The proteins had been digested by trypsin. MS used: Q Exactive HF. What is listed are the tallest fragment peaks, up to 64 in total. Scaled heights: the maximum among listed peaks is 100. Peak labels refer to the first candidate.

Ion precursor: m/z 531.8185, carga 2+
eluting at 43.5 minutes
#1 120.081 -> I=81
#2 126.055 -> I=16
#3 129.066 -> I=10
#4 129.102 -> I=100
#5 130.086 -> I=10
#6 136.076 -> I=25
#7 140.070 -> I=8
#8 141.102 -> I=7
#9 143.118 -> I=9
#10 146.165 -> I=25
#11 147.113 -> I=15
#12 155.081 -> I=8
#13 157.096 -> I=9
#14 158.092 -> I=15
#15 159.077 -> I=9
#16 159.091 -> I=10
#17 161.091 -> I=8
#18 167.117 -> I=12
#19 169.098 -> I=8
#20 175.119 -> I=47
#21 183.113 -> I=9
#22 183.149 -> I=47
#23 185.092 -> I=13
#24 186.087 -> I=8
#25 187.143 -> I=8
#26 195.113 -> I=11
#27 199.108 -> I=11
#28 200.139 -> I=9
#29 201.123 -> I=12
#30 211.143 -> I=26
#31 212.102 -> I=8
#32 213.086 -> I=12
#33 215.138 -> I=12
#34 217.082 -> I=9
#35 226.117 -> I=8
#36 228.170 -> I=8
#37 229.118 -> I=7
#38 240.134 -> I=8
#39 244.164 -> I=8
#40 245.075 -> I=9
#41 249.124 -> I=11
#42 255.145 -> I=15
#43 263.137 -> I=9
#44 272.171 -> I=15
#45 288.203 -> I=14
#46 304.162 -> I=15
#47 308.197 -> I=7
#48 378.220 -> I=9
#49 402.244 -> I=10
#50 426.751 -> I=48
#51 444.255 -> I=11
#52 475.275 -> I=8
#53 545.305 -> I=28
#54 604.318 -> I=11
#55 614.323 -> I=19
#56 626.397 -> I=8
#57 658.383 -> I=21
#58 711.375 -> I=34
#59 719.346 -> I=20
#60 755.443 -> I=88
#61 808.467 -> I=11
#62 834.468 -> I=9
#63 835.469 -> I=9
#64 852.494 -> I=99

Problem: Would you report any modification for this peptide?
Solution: No modification to report.

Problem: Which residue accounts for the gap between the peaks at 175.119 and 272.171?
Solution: The two peaks differ by 97.052; this matches proline (P), residue mass 97.053.

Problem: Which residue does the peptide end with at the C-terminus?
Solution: Residue: arginine (R).

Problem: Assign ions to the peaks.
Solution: y(1)-NH3 158.092 | internal-PP-CO 167.117 | y(1) 175.119 | a(2) 183.149 | internal-LT-CO 187.143 | internal-PP 195.113 | internal-TP 199.108 | b(2) 211.143 | internal-LT 215.138 | y(2)-NH3 255.145 | y(2) 272.171 | b(3) 308.197 | y(7)++ 378.220 | y(8)++ 426.751 | y(4) 444.255 | y(9)++ 475.275 | y(5) 545.305 | y(6) 658.383 | y(7) 755.443 | y(8)-NH3 835.469 | y(8) 852.494

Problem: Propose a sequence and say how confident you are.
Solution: IPPPLTATPR
Reliability: firm, 99%

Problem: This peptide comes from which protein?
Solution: Monothiol glutaredoxin-4 (IFM53868_02607, A0ABQ1ADE9, Aspergillus udagawae), residues 129 to 138 (not unique: other genes encoding it, 5).